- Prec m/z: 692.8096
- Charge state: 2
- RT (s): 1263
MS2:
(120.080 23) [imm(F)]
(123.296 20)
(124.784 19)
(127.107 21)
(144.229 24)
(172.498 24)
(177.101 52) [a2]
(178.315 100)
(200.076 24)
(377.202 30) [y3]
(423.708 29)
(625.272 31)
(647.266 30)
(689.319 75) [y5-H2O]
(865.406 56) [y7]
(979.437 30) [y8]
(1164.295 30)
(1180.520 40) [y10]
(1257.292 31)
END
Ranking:
- GFSNNSAW[Oxidation]QTEK [0.35]

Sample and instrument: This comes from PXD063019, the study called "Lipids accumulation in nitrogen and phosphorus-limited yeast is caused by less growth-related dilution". Species in the dataset: Yarrowia lipolytica and Rhodotorula toruloides. The sample: strain: IFO0880; material: cells; method: label-free data-dependent acquisition, Orbitrap Fusion Lumos. Digest: trypsin. The peptide ions were fragmented by HCD.